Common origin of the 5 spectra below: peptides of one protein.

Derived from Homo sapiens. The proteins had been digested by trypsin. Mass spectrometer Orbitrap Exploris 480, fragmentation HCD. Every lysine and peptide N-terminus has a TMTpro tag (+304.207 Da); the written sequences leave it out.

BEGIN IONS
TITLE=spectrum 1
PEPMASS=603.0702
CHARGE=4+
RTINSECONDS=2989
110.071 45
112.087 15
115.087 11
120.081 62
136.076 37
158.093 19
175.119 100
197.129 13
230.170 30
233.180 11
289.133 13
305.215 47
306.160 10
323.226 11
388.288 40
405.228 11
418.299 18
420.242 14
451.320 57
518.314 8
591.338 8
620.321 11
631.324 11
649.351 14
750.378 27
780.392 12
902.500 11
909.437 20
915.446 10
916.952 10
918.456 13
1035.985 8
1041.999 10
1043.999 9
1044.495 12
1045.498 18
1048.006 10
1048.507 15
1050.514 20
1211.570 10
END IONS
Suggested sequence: DAEEKYREMMIVMR (very strong, 99%)
Peak assignments: y1 +R 175.119, y2 +M 306.160, y3 +V 405.228, y4 +I 518.314, y5 +M 649.351, y6 +M 780.392, y7 +E 909.437, b1 +D 420.242, b3 +AE 620.321, b5^2+ +EK 591.338, b10^3+ 631.324, y1-NH3 158.093, y2-NH3 289.133, y8-NH3 1048.507, y9-NH3 1211.570, imm. R-NH3 112.087, imm. Y 136.076, whole tag 305.215

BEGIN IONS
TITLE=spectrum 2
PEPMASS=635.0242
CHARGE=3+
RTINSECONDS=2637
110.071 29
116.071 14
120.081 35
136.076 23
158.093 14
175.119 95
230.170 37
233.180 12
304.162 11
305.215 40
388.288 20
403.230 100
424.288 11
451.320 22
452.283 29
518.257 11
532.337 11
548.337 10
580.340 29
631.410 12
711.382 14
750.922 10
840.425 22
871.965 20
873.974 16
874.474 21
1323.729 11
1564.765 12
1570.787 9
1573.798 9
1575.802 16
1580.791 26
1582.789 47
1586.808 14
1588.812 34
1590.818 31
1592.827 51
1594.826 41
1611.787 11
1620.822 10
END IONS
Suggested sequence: FQMELKDVER (very strong, 99%)
Peak assignments: y1 +R 175.119, y2 +E 304.162, y3 +V 403.230, y4 +D 518.257, y8 1323.729, b1 +F 452.283, b2 +Q 580.340, b3 +M 711.382, b4 +E 840.425, b7^2+ +LKD 750.922, y1-NH3 158.093, a1 424.288, imm. F 120.081, whole tag 305.215

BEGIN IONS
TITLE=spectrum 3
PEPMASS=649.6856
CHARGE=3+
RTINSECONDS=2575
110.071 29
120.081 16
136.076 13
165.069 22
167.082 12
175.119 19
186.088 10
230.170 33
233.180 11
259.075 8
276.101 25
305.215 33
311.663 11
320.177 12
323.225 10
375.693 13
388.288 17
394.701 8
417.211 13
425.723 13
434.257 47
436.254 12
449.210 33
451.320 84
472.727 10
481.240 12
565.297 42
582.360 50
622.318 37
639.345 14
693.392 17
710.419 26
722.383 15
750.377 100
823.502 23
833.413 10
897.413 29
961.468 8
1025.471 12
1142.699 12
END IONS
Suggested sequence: EMGQM[Oxidation]QVLQMK (very strong, 99%)
Peak assignments: y1 +K 451.320, y2 +M 582.360, y3 +Q 710.419, y4 +L 823.502, b1 +E 434.257, b2 +M 565.297, b3 +G 622.318, b4 +Q 750.377, b5 +M[Oxidation] 897.413, b6 +Q 1025.471, y3-NH3 693.392, b5-CH4SO 833.413, b6-CH4SO 961.468, a4 722.383, GQ internal 186.088, QM[Oxidation] internal 276.101, whole tag 305.215

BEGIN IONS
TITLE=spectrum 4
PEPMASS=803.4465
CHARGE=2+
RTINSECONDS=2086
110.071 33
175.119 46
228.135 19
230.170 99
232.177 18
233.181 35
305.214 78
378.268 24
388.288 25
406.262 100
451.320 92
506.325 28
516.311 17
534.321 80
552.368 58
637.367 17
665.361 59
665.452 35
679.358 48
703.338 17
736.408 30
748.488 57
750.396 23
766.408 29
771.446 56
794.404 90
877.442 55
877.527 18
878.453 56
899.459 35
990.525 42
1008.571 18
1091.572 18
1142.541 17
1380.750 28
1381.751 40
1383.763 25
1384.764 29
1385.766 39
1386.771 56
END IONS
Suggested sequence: TQMEM[Oxidation]LTK (very strong, 99%)
Peak assignments: y1 +K 451.320, y2 +T 552.368, y3 +L 665.452, b1 +T 406.262, b2 +Q 534.321, b3 +M 665.361, b4 +E 794.404, y4-CH4SO 748.488, y5-CH4SO 877.527, y6-CH4SO 1008.571, b2-H2O 516.311, b5-CH4SO 877.442, b6-CH4SO 990.525, b7-CH4SO 1091.572, a1 378.268, a2 506.325, a3 637.367, a4 766.408, prec-CH4SO^2+ 771.446, whole tag 305.214

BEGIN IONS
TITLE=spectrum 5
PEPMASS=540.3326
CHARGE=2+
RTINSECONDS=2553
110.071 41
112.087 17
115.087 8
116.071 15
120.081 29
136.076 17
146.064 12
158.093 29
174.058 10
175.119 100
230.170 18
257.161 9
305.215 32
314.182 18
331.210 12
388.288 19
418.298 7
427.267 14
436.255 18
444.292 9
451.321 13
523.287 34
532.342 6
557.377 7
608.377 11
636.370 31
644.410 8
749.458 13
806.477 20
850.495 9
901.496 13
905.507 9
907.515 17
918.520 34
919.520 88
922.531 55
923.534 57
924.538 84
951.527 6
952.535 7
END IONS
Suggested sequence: MSILGVR (very strong, 99%)
Peak assignments: y1 +R 175.119, y3 +GV 331.210, y4 +L 444.292, y5 +I 557.377, y6 +S 644.410, b1 +M 436.255, b2 +S 523.287, b3 +I 636.370, b4 +L 749.458, b5 +G 806.477, y1-NH3 158.093, y2-NH3 257.161, y3-NH3 314.182, y4-NH3 427.267, a3 608.377, imm. R-NH3 112.087, whole tag 305.215

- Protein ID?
  DNA repair protein RAD50 (RAD50, Q92878).

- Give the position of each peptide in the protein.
  MSILGVR (7-13), TQMEMLTK (536-543), FQMELKDVER (798-807), EMGQMQVLQMK (1044-1054), DAEEKYREMMIVMR (1099-1112).

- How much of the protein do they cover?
  50 of its 1312 residues (4%).